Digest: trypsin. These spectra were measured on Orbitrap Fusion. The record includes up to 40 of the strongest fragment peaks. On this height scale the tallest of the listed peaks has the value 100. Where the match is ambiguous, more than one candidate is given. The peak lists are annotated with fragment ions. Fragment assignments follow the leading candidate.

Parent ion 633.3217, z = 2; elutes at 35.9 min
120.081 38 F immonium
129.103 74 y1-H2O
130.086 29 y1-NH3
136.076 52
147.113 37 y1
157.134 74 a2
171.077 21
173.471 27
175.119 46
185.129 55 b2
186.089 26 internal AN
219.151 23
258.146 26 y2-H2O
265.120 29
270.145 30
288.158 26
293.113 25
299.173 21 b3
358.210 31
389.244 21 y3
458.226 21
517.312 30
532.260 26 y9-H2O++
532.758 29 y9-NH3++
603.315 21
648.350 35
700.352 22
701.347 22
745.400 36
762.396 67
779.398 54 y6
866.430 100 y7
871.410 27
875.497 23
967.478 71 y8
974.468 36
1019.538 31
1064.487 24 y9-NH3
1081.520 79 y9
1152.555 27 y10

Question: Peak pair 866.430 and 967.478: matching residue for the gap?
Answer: Gap: 101.048 | Match: threonine (T) | Residue mass: 101.048

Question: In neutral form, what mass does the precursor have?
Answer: M = (m/z − 1.00728) × 2 = 1264.629 Da.

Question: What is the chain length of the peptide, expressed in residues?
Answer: Length: 11 residues.

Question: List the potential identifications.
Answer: LANTSFNEIEK - 0.99
Likely co-fragmented peptide: GSTGSLNMTLQR [z=2] - 175.12 [y1], 517.31 [y4], 648.35 [y5], 762.40 [y6], 1019.54 [y9]